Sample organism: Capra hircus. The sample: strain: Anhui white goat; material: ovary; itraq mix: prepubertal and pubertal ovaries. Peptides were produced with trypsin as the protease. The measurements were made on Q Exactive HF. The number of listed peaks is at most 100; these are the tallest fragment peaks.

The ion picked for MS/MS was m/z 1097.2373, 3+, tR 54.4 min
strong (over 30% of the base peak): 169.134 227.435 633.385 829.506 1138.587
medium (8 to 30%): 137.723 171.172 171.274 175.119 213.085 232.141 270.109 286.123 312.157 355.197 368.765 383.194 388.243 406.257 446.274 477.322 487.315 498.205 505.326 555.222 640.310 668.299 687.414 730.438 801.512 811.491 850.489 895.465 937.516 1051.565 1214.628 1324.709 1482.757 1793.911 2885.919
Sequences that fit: {"[+304.2054]-TVQPVPMGPDGLPVDASSVSNSYIQTLGR": "secure, 99%"}
Modified residues: an iTRAQ 8-plex tag on the N-terminus
Elemental formula: C136[13C]7H233N38[15N]O47S
Calculated mass: 3288.6967 Da
Precursor error: -2.0 ppm
Bonds covered: 16 of 28
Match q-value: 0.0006
Order not fixed by the main ion series: P6-L12, P13-D15, A16-S17, S18-V19, I24-Q25, T26-L27
Peak annotations:
b5 829.506
b3 633.385
y10 1138.587
PVD internal 312.157
b2 505.326
b1 406.257
a5 801.512
y2 232.141
y6 687.414
GPD internal 270.109
PMGPDG internal 555.222
y17 1793.911
y8 937.516
y12 1324.709
b4 730.438
y4 446.274
PMG internal 286.123
y7 850.489
y1 175.119
y14 1482.757
b5-H2O 811.491
y9 1051.565
PDGL internal 383.194
PMGPD internal 498.205
b2-H2O 487.315